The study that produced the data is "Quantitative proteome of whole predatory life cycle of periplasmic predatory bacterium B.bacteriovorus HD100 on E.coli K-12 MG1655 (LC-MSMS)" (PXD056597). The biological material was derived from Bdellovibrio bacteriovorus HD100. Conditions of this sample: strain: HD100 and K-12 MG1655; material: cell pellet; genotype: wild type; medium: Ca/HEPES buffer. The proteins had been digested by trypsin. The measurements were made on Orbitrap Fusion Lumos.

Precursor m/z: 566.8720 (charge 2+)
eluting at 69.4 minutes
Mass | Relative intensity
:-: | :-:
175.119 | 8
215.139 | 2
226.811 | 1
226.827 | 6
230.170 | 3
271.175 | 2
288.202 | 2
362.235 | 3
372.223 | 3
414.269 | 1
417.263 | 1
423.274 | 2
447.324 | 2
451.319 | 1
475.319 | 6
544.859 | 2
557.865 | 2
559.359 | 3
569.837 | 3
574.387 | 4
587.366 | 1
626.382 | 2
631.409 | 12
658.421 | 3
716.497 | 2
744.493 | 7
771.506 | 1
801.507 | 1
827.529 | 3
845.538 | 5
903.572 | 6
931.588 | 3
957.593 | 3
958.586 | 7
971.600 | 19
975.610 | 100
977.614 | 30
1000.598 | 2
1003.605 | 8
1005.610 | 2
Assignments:
mz,ion
631.409,b4
175.119,y1
744.493,b5
475.319,b2
845.538,b6
574.387,b3
658.421,y6
372.223,y3-NH3
827.529,b6-H2O
559.359,y5
362.235,b1
271.175,y2-NH3
716.497,a5
288.202,y2
447.324,a2
557.865,p-H2O(2+)
771.506,y7
Putative peptide: (tmtpro)-GIVGITLR 99%
PTMs: a TMTpro tag on the N-terminus | Mass error: -0.5 ppm | Bond coverage: 7 of 7 | Taxon: Bdellovibrio bacteriovorus | Stretches of unproven order: none